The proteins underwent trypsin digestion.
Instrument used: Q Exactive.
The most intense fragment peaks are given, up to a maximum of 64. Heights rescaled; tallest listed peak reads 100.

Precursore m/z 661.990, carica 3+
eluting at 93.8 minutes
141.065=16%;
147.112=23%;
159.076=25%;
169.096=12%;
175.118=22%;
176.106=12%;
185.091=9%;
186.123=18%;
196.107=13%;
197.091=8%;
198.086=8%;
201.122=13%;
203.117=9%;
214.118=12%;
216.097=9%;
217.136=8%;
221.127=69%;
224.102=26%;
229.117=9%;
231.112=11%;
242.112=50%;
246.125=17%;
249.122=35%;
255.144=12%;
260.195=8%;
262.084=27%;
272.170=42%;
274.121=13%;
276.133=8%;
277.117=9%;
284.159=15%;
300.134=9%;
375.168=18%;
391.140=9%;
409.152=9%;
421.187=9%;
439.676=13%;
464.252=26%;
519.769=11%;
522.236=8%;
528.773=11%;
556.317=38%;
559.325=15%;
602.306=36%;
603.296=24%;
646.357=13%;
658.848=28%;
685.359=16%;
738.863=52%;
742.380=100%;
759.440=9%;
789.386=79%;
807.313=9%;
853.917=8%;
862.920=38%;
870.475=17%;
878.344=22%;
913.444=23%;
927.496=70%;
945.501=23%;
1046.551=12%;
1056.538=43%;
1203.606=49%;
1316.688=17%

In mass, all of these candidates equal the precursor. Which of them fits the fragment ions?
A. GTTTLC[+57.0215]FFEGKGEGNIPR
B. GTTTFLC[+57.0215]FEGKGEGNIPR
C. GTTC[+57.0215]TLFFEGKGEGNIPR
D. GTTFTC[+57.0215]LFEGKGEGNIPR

D: GTTFTC[+57.0215]LFEGKGEGNIPR. The number of matched b and y ions is 15 for A, 16 for B, 15 for C and 19 for D.

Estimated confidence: 0.99
Peak identities: 141.065 [b2-H2O]; 159.076 [b2]; 175.118 [y1]; 186.123 [int(GK)]; 221.127 [int(TF-CO)]; 231.112 [int(TF-H2O)]; 242.112 [b3-H2O]; 246.125 [int(C[+57.0215]L-CO)]; 249.122 [int(TF)]; 255.144 [y2-NH3]; 262.084 [int(TC[+57.0215])]; 272.170 [y2]; 274.121 [int(C[+57.0215]L)]; 277.117 [int(FE)]; 375.168 [int(TC[+57.0215]L)]; 391.140 [int(FTC[+57.0215]-H2O)]; 409.152 [int(FTC[+57.0215])]; 421.187 [int(C[+57.0215]LF)]; 464.252 [y9++]; 519.769 [y10-H2O++]; 522.236 [int(FTC[+57.0215]L)]; 528.773 [y10++]; 556.317 [y5]; 602.306 [y11++]; 658.848 [y12++]; 685.359 [y6]; 738.863 [y13++]; 742.380 [y7]; 789.386 [y14++]; 853.917 [y15-H2O++]; 862.920 [y15++]; 870.475 [y8]; 913.444 [y16++]; 927.496 [y9]; 1056.538 [y10]; 1203.606 [y11]; 1316.688 [y12]